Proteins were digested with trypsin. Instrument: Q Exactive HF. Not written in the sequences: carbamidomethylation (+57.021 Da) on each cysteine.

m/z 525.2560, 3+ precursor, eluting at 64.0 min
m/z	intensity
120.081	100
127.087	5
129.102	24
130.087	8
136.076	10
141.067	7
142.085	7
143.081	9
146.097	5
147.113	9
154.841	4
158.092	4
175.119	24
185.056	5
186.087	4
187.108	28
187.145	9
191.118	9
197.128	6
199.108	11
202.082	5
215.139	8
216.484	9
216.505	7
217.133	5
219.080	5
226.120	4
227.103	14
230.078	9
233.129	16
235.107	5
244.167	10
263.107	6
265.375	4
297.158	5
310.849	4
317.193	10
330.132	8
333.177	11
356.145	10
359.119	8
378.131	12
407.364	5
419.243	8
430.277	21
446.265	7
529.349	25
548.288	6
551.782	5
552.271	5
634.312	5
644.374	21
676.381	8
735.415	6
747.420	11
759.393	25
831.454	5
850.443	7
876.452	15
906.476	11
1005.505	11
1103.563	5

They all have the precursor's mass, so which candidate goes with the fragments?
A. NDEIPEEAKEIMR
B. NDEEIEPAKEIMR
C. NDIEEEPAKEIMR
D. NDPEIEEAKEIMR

A

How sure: firm
Identified fragments:
- 158.092: y1-17
- 175.119: y1
- 202.082: a2
- 230.078: b2
- 359.119: b3
- 419.243: y3
- 548.288: y4
- 551.782: y9^2
- 676.381: y5
- 747.420: y6
- 876.452: y7
- 1005.505: y8
Probable co-eluting peptide: AAFDDVIAAR (2+), giving b2 143.081, y3 317.193, y4 430.277, y5 529.349, y6 644.374